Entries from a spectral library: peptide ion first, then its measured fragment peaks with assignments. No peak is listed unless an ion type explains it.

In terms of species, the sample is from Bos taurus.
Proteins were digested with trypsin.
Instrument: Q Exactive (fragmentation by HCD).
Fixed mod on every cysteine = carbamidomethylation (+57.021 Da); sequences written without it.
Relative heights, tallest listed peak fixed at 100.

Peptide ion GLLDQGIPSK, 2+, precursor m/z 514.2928
143.118[67] = a2
147.113[61] = y1
171.113[39] = b2
331.196[100] = y3
629.363[23] = y6
744.391[58] = y7
Certainty: confident

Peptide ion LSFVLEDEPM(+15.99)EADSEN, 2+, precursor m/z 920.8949
244.094[49] = y2-H2O
262.104[19] = y2
330.182[69] = b3-H2O
334.178[25] = int SFV
348.192[43] = b3
349.133[21] = y3
374.139[34] = int EPM(+15.99)
419.267[29] = a4
429.252[24] = b4-H2O
445.176[25] = int PM(+15.99)EA
447.262[60] = b4
560.203[80] = int PM(+15.99)EAD
560.343[24] = b5
689.376[20] = b6
804.417[21] = b7
890.318[18] = y8-H2O
891.316[24] = y8-NH3
908.333[100] = y8
915.449[21] = b8-H2O
933.464[21] = b8
Certainty: confident

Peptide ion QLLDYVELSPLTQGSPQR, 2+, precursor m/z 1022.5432
175.119[9] = y1
214.155[11] = a2
242.150[19] = b2
338.207[11] = b3-NH3
400.231[14] = y3
452.252[10] = b4-H2O
453.234[23] = b4-NH3
470.259[14] = b4
544.284[11] = y5
616.299[16] = b5-NH3
633.330[11] = b5
672.345[10] = y6
732.387[10] = b6
773.401[10] = y7
844.409[12] = b7-NH3
861.427[13] = b7
983.529[100] = y9
1013.537[14] = precursor-H2O²⁺
1014.031[21] = precursor-NH3²⁺
1061.543[12] = b9
1070.562[89] = y10
1183.650[54] = y11
1312.681[77] = y12
1411.754[40] = y13
1574.831[16] = y14
1689.833[20] = y15
Certainty: confident